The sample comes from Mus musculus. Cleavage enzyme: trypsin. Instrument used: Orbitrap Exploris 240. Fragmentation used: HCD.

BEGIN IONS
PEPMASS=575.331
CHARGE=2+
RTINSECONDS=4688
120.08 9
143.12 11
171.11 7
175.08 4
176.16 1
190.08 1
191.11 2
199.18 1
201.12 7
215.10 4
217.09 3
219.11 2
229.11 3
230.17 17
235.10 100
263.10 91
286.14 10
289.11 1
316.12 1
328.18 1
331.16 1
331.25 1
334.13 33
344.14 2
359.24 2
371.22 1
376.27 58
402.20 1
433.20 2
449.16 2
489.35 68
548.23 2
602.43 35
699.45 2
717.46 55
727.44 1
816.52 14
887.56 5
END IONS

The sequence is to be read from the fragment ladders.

A precursor at m/z 575.331 with charge 2+ means a neutral mass of 1148.647 Da.

For the y series, read from the C-terminus and start from water plus a proton (19.018):
y1 376.27: +357.25 = K(+229.16)
y2 489.35: +113.08 = L/I
y3 602.43: +113.08 = L/I
y4 717.46: +115.03 = D
y5 816.52: +99.06 = V
y6 887.56: +71.04 = A
Step from the last y ion to MH+: 262.09 = a gap consistent with D + F, or M + M

b ladder (N-terminus first), start = proton (1.007):
b2 263.10: +262.09 = a gap consistent with D + F, or M + M
b3 334.13: +71.03 = A
b4 433.20: +99.07 = V
b5 548.23: +115.03 = D
End of the b ladder to MH+ - H2O: 583.41 = a gap of unknown composition

Together the steps give [262.09 Da]AVDLLK[TMT6plex], with each open stretch written as its mass. L = Leu or Ile.

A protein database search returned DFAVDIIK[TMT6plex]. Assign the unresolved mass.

Gap 262.09 -> DF (262.095)
The peptide's calculated mass is 1148.664 Da.

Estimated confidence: 99%
Annotated peaks:
mz,ion
120.08,immonium F
143.12,AV-CO internal
171.11,AV internal
191.11,FA-CO internal
201.12,DI-CO internal
215.10,VD internal
219.11,FA internal
229.11,DI internal
230.17,intact tag
235.10,a(2)
263.10,b(2)
286.14,AVD internal
316.12,b(3)-H2O
328.18,VDI internal
334.13,b(3)
359.24,y(1)-NH3
376.27,y(1)
433.20,b(4)
489.35,y(2)
548.23,b(5)
602.43,y(3)
699.45,y(4)-H2O
717.46,y(4)
816.52,y(5)
887.56,y(6)